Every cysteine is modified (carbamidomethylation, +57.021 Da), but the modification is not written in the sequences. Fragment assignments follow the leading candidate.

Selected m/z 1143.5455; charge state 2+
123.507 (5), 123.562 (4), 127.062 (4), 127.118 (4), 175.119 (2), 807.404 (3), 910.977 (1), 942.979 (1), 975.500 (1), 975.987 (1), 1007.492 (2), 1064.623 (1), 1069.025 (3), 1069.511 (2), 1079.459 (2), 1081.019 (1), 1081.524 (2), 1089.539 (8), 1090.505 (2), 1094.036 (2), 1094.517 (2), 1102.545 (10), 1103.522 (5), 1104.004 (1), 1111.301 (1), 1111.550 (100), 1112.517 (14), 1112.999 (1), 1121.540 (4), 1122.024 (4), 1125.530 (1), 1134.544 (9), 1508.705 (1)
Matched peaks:
175.12 → y1
942.98 → y16^2
1007.49 → y17^2
1508.71 → b13
910.98 → y16-CH4SO^2
1111.55 → precursor-CH4SO^2
1134.54 → precursor-H2O^2
Potential peptides:
- [Acetyl]-TEELNREVAGHTEQLQM[Oxidation]SR - 0.35
Precursor neutral mass: 2285.076 Da

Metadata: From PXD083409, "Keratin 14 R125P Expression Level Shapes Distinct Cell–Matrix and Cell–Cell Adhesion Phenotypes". Sample species: Homo sapiens. Experimental condition: material: integrin adhesion complexes from keratinocytes; time: 72 h culture; extract: DTBP-crosslinked integrin adhesion complex isolation, in-gel trypsin digestion. Digestion was done with trypsin. The mass spectrometer used for acquisition was Q Exactive HF.